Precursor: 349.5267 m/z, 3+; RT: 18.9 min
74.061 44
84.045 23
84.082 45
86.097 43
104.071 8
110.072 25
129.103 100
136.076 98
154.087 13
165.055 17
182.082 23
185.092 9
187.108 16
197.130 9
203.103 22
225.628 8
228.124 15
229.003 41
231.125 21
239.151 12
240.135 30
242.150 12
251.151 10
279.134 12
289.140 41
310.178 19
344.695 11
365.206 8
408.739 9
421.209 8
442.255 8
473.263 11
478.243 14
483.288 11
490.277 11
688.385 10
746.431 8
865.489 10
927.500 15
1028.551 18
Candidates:
- TEKHLQKY, probability 99%
Mods: none; Chemical formula: C47H75N13O14; Error: +2.5 ppm; Bonds covered: 5 of 7; Measured neutral mass: 1045.558 Da
Marked peaks:
74.061 44 a1
84.045 23 imm. E-H2O
84.082 45 imm. K-NH3
86.097 43 imm. L/I
104.071 8 unknown
110.072 25 imm. H
129.103 100 unknown
136.076 98 imm. Y
154.087 13 unknown
165.055 17 unknown
182.082 23 y1
185.092 9 unknown
187.108 16 unknown
197.130 9 unknown
203.103 22 a2
225.628 8 unknown
228.124 15 unknown
229.003 41 unknown
231.125 21 unknown
239.151 12 unknown
240.135 30 unknown
242.150 12 int LQ
251.151 10 int HL
279.134 12 unknown
289.140 41 unknown
310.178 19 y2
344.695 11 y5 2+
365.206 8 unknown
408.739 9 y6 2+
421.209 8 y3-NH3
442.255 8 unknown
473.263 11 y7 2+
478.243 14 b4-H2O
483.288 11 unknown
490.277 11 unknown
688.385 10 y5
746.431 8 unknown
865.489 10 b7
927.500 15 y7-H2O
1028.551 18 unknown

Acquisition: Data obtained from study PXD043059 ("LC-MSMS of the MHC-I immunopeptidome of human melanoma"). Sampled organism(s): Homo sapiens. The sample: extract: MHC class I immunoprecipitated peptides. Protease digestion: not performed. The experiment used orbitrap as its mass spectrometer.